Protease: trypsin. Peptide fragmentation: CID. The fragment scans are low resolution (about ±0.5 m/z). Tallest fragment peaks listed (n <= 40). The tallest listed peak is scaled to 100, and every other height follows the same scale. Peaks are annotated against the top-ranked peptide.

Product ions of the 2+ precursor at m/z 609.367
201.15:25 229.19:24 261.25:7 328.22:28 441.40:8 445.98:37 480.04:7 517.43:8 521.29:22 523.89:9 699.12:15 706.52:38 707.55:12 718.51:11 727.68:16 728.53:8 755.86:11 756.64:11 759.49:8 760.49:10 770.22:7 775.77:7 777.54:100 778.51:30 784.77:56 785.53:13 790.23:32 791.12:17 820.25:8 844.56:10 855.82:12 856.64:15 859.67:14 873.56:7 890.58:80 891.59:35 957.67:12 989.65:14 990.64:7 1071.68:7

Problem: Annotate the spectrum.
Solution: 261.25 = y2 +NK, 521.29 = y4 +FI, 706.52 = y5 +K[Carbamidomethyl], 777.54 = y6 +A, 890.58 = y7 +I, 445.98 = y7++, 989.65 = y8 +V, 229.19 = b2 +DL, 328.22 = b3 +V, 441.40 = b4 +I, 844.56 = b7 +AK[Carbamidomethyl]F, 957.67 = b8 +I, 1071.68 = b9 +N, 759.49 = y6-H2O, 760.49 = y6-NH3, 873.56 = y7-NH3, 201.15 = a2, 707.55 = y5 13C, 778.51 = y6 13C, 891.59 = y7 13C, 990.64 = y8 13C

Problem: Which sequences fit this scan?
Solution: DLVIAK[Carbamidomethyl]FINK - 0.90

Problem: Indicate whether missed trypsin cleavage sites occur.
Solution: Zero.

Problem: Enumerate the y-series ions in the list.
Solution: y2, y4, y5, y6, y7 and y8.

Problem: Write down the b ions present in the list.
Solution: b2, b3, b4, b7, b8 and b9.